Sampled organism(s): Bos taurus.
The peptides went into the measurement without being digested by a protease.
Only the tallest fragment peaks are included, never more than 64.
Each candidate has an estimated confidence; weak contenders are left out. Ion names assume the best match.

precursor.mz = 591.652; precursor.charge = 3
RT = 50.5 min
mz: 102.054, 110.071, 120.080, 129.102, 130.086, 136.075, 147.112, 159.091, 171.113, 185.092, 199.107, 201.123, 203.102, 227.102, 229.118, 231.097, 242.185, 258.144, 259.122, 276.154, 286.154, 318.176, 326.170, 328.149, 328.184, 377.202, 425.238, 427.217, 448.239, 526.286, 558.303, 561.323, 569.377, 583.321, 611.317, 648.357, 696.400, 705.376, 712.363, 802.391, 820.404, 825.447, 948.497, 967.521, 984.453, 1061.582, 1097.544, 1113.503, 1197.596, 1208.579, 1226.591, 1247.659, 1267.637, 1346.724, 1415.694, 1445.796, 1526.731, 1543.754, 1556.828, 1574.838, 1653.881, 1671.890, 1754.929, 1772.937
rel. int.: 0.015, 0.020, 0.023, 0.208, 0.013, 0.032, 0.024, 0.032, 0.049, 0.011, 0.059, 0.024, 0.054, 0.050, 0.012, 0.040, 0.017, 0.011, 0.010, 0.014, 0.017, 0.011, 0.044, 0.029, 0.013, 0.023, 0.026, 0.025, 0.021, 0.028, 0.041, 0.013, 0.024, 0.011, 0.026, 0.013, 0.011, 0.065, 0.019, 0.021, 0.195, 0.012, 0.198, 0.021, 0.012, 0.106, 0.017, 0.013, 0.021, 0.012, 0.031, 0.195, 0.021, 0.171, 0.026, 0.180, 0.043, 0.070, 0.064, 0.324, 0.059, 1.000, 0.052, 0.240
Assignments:
y1+ +K	147.112
y2+ +E	276.154
y3+ +T	377.202
y4+ +A	448.239
y5+ +L	561.323
y6+ +S	648.357
y7+ +G	705.376
y8+ +D	820.404
y9+ +K	948.497
y10+ +L	1061.582
y11+ +W	1247.659
y12+ +V	1346.724
y13+ +V	1445.796
y14+ +E	1574.838
y15+ +P	1671.890
b2+ +TP	199.107
b3+ +E	328.149
b4+ +V	427.217
b5+ +V	526.286
b6+ +W	712.363
b7+ +L	825.447
y1-H2O+	129.102
y1-NH3+	130.086
y2-H2O+	258.144
y8-H2O+	802.391
y14-H2O+	1556.828
y15-H2O+	1653.881
a2+	171.113
parent+	1772.937
internal-SL	201.123
internal-TE-CO	203.102
internal-PE	227.102
internal-EV	229.118
internal-TE	231.097
internal-LK	242.185
internal-VW	286.154
internal-PEV	326.170
internal-EVV	328.184
internal-PEVV	425.238
internal-PEVVW	611.317
Imm-E	102.054
Imm-W	159.091
Potential peptides:
#1 TPEVVWLKDGSLATEK, almost certain, 99%
Modified residues: none
Molecular formula: C80H129N19O26
Bond coverage: 15 of 15
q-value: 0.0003
Precursor neutral mass: 1771.934 Da